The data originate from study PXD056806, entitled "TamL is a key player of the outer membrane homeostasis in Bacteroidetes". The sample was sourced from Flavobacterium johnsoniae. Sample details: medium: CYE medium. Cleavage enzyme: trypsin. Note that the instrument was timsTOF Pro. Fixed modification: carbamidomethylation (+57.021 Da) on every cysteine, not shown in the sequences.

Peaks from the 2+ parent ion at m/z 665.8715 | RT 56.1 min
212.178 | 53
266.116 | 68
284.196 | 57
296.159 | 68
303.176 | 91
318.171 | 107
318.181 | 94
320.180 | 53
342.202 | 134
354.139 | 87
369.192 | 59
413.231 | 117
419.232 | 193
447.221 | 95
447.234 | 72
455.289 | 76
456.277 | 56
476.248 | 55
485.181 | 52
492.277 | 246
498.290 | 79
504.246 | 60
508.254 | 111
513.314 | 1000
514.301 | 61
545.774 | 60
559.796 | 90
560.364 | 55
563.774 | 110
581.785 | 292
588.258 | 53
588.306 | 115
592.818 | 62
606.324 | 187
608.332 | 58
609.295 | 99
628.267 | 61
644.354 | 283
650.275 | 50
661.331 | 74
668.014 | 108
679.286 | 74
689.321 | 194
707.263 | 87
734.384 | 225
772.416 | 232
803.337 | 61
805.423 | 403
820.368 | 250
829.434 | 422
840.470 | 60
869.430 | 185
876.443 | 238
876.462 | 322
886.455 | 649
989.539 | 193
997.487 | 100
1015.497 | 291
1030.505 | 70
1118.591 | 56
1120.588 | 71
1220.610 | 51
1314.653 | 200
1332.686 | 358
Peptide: VLELAAQNPTFK
Probability: 99%
Chemical formula: C61H99N15O18 | Theoretical neutral mass: 1329.7293 Da | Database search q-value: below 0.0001 | Source protein: Xanthine dehydrogenase, molybdenum binding subunit apoprotein (Fjoh_4200, A5FC64) | Neutral mass: 1329.728 Da
Assigned peaks: b3+ = 342.202, b4+ = 455.289, y4+ = 492.277, y10++ = 559.796, y5-H2O+ = 588.306, y5+ = 606.324, y6+ = 734.384, y7+ = 805.423, y8+ = 876.462, y9+ = 989.539, y10+ = 1118.591
Further peaks fit a co-eluting peptide: IGFEGGQMPLQR (2+), giving y2+ = 303.176, b3+ = 318.181, b4+ = 447.221, b5+ = 504.246, y4+ = 513.314, y5+ = 644.354, y6+ = 772.416, b8+ = 820.368, y7+ = 829.434, y8+ = 886.455, y9+ = 1015.497, b10+ = 1030.505